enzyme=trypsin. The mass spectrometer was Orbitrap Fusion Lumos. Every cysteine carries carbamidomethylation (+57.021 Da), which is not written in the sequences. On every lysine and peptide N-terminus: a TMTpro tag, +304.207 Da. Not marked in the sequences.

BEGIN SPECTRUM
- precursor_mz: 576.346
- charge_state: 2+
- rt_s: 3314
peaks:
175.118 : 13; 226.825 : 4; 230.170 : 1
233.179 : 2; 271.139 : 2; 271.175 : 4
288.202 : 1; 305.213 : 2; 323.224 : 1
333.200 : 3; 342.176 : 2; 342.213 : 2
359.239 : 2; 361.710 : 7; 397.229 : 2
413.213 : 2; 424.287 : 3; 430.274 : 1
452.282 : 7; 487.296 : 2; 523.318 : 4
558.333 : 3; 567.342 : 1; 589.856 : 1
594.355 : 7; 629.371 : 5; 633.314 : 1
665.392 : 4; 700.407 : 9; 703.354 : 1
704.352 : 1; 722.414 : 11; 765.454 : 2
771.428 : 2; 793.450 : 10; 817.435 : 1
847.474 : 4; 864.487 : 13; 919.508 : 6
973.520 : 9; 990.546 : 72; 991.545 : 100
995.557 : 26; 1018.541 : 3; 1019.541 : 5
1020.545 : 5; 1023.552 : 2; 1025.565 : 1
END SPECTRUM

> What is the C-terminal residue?
Arginine (R).

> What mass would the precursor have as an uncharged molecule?
In daltons, 1150.677, from (m/z − 1.00728) × 2.

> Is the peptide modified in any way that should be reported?
No modification to report.

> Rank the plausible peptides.
1) FAAAGAAIR (firm, 99%)

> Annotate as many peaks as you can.
- y1, 175.118
- internal AAAG, 271.139
- y2-NH3, 271.175
- y2, 288.202
- intact tag, 305.213
- y3-NH3, 342.213
- y3, 359.239
- a1, 424.287
- y4, 430.274
- b1, 452.282
- y5, 487.296
- b2, 523.318
- y6, 558.333
- precursor-H2O²⁺, 567.342
- b3, 594.355
- y7, 629.371
- b4, 665.392
- y8, 700.407
- b5, 722.414
- a6, 765.454
- b6, 793.450
- b7, 864.487

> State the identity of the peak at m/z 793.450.
The ion b6 accounts for m/z 793.450: the first 6 residues (FAAAGA), charge 1+.

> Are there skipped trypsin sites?
None present.

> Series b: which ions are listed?
b1, b2, b3, b4, b5, b6 and b7.